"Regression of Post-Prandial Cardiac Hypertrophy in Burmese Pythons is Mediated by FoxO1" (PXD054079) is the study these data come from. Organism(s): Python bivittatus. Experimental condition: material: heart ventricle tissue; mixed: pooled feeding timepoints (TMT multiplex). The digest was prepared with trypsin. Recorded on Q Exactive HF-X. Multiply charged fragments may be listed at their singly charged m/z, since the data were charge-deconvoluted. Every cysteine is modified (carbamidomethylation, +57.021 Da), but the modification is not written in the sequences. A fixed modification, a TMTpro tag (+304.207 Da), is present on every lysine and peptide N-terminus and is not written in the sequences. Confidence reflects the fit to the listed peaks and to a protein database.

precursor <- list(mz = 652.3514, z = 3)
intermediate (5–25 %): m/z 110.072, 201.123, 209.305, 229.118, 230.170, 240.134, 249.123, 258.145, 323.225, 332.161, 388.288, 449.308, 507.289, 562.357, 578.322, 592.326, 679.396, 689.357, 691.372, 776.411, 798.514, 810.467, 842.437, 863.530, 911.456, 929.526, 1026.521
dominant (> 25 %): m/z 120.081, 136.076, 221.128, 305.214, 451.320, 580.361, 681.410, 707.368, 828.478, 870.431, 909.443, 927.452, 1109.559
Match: W[Oxidation]AEYGVTFTEK
Confidence: good
PTMs: oxidation on W1 | Calculated mass: 1954.0333 Da | Bond coverage: 10 of 10 | Source protein: Non-selective voltage-gated ion channel VDAC2 (VDAC2, A0A9F2WI89) | Protein's organism: Python bivittatus | Residues whose order the peaks leave open: none
Peak labels: [(120.081, "immonium F"), (136.076, "immonium Y"), (201.123, "internal-VT"), (221.128, "internal-TF-CO"), (240.134, "internal-GVT-H2O"), (249.123, "internal-TF"), (258.145, "internal-GVT"), (305.214, "tag ion"), (451.320, "y1"), (507.289, "b1"), (562.357, "y2-H2O"), (578.322, "b2"), (580.361, "y2"), (681.410, "y3"), (707.368, "b3"), (810.467, "y4-H2O"), (828.478, "y4"), (842.437, "a4"), (870.431, "b4"), (909.443, "b5-H2O"), (927.452, "b5"), (929.526, "y5"), (1026.521, "b6"), (1109.559, "b7-H2O")]